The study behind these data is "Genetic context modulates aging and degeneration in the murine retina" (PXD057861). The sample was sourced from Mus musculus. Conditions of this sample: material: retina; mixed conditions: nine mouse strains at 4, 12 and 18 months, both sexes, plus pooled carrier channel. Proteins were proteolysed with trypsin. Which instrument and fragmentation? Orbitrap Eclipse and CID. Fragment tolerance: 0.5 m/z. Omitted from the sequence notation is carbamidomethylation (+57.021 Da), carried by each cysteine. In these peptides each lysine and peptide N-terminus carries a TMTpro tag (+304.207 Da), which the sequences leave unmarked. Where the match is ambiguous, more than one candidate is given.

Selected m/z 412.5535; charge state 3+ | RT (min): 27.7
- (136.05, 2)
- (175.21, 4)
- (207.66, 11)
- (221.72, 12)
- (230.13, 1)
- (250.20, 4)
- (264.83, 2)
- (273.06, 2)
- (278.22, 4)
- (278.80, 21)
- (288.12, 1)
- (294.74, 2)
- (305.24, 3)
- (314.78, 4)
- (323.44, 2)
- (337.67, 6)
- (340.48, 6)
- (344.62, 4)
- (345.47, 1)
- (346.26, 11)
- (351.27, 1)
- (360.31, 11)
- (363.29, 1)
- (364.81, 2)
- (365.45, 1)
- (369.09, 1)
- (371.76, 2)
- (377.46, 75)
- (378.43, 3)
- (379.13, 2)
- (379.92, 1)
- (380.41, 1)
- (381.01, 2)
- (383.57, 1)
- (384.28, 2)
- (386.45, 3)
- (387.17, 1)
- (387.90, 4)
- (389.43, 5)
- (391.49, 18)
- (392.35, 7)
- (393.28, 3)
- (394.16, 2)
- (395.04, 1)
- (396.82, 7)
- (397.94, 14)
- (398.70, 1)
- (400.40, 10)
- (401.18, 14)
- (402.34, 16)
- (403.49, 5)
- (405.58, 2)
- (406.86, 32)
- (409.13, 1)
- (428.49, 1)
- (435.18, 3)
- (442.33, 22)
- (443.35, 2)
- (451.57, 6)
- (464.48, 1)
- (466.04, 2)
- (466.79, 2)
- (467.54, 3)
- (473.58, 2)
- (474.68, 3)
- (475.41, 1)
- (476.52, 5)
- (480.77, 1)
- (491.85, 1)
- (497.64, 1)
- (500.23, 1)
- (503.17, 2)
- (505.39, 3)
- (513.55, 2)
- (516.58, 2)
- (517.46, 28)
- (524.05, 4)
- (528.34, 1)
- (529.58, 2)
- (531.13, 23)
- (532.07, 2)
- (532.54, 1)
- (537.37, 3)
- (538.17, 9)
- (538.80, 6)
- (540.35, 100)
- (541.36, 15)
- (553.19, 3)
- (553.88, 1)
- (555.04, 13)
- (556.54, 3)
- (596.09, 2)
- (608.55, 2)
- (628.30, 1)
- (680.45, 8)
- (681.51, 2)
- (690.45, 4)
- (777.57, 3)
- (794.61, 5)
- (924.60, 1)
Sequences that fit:
1. HNYDNLR | 98%
Modified residues: only the fixed ones | Calculated mass: 1234.6379 Da | Error: +0.6 ppm | Intensity explained: 31% | Bonds covered: 5 of 6 | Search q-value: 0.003 | Precursor neutral mass: 1234.639 Da | Stretches of unproven order: N5-L6
Ion assignments: 175.21 = y1+ | 402.34 = y3+ | 517.46 = y4+ | 680.45 = y5+ | 794.61 = y6+ | 397.94 = y6++ | 442.33 = b1+ | 221.72 = b1++ | 556.54 = b2+ | 278.80 = b2++ | 360.31 = b3++ | 531.13 = b6++ | 406.86 = parent-H2O+++ | 136.05 = immonium Y | 403.49 = y3+ isotope | 443.35 = b1+ isotope | 681.51 = y5+ isotope